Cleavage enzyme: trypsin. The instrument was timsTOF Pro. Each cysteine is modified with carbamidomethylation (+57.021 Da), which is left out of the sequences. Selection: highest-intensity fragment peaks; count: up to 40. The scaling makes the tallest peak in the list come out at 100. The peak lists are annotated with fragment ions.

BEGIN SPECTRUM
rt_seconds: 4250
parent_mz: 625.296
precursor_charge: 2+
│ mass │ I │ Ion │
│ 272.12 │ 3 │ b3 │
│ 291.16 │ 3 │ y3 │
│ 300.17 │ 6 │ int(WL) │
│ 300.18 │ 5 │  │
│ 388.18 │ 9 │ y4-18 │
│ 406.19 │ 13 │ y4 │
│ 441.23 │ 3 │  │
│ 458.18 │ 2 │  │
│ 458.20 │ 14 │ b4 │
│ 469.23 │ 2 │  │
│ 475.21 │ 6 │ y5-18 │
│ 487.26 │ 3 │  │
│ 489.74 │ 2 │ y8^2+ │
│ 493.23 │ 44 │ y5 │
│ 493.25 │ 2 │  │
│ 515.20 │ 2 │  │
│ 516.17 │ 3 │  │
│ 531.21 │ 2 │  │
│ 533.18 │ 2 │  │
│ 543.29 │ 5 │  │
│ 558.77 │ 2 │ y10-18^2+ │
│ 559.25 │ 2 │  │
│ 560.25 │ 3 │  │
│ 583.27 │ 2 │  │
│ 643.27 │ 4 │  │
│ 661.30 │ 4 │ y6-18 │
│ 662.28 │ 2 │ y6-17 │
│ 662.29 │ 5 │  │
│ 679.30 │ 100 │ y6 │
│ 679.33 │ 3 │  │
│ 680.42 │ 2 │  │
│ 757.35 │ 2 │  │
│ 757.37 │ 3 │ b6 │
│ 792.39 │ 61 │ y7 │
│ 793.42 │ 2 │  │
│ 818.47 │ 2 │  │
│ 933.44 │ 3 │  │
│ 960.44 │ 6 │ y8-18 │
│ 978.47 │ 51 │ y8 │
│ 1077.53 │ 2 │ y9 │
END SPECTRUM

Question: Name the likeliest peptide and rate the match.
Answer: {"DGVWLWSDGSK": "almost certain"}

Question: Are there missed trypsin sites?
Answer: No missed sites.